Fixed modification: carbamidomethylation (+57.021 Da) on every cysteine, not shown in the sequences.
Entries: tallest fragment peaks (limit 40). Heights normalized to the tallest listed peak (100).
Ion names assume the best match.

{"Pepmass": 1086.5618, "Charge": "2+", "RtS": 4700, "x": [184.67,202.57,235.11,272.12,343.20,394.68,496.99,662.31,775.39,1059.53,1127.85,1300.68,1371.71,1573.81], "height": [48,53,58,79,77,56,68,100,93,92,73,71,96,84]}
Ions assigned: 272.12 b3 | 662.31 y6 | 775.39 y7 | 1059.53 y10 | 1300.68 y12 | 1371.71 y13 | 1573.81 y15
Top hit: VGDVLDTTAQINAVINQESGK
Conf.: 90%
Modifications: none; Chemical formula: C91H154N26O35; Precursor error: +0.9 ppm; Matched intensity: 59%; Bond coverage: 7 of 20; Source protein: Fatty acid synthase subunit beta (ASPBRDRAFT_194025, A0A1L9UV02); Protein's organism: Aspergillus brasiliensis; Measured neutral mass: 2171.109 Da; Stretches of unproven order: V1-D3, V4-D6, Q10-I11, N12-V14, N16-K21

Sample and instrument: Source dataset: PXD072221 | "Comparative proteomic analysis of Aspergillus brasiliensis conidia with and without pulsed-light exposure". Sampled organism(s): Aspergillus brasiliensis CBS 101740. Recorded for this sample: strain: CBS 101740; material: conidia; treatment: untreated control; dose: 0 J/cm2. Protease for the digest: trypsin. Acquired on Q Exactive HF.